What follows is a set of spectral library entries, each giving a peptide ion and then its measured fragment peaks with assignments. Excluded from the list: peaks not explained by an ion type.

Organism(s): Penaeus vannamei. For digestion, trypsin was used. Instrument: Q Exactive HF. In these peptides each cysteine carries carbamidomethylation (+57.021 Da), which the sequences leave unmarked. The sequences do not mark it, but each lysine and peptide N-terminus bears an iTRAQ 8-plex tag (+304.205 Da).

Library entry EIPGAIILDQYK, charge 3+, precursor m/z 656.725
101.071 12 immonium Q
136.075 16 immonium Y
155.081 8 int(PG)
199.180 14 int(II-CO)
201.123 6 int(LD-CO)
226.118 16 int(PGA)
227.175 8 int(II)
229.118 9 int(LD)
244.091 12 int(DQ)
305.208 19 intact tag
339.202 11 int(IPGA)
342.202 5 int(ILD)
357.176 7 int(LDQ)
434.252 67 b1
451.315 89 y1
519.340 10 a2
547.336 100 b2
614.378 49 y2
701.410 26 b4
725.412 23 y3-NH3
742.433 14 y3
744.449 11 a5
772.448 100 b5
857.456 32 y4
885.532 100 b6
970.548 17 y5
998.618 26 b7
1083.631 6 y6
How sure: high

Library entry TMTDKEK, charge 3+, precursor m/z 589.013
305.208 88 intact tag
406.257 48 b1
451.315 100 y1
506.830 95 y3²⁺
537.296 32 b2
562.346 25 y2-H2O
580.363 37 y2
583.005 52 p-H2O³⁺
593.342 17 b5²⁺
657.861 23 b6²⁺
680.388 34 y6²⁺
735.364 18 b4-H2O
753.367 76 b4
How sure: high

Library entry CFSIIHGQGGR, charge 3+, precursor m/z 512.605
110.072 100 immonium H
175.120 21 y1
306.154 21 y6²⁺
465.241 13 b1
474.243 30 y5
611.302 30 y6
681.330 10 b3-H2O
699.343 17 b3
724.389 12 y7
812.429 12 b4
How sure: high

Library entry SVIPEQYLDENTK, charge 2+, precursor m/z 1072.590
136.076 9 immonium Y
227.102 4 int(PE)
355.160 10 int(PEQ)
392.242 48 b1
451.315 28 y1
463.315 19 a2
473.300 31 b2-H2O
491.311 89 b2
518.225 5 int(PEQY)
552.364 12 y2
576.401 23 a3
586.387 4 b3-H2O
604.395 100 b3
746.334 7 int(PEQYLD)
777.445 9 y4-H2O
795.450 16 y4
910.476 9 y5
958.553 6 b6
1023.566 5 y6
1121.620 5 b7
1349.712 5 b9
1523.761 4 y10-NH3
1540.778 32 y10
How sure: high

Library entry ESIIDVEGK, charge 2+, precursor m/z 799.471
406.256 73 a1
434.252 72 b1
451.317 38 y1
508.336 34 y2
521.288 41 b2
616.357 24 b3-H2O
634.367 100 b3
736.446 27 y4
747.458 26 b4
862.485 56 b5
How sure: high

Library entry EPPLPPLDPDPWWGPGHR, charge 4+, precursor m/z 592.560
102.055 36 immonium E
110.071 21 immonium H
159.091 70 immonium W
175.119 24 y1
326.170 20 int(PLD)
423.223 30 int(PPLD)
434.252 100 b1
466.250 13 y4
496.748 10 y8²⁺
523.273 36 y5
531.304 42 b2
635.303 25 int(PPLDPD)
709.354 30 y6
741.439 15 b4
813.901 11 y14²⁺
992.482 32 y8
1204.571 11 y10
How sure: high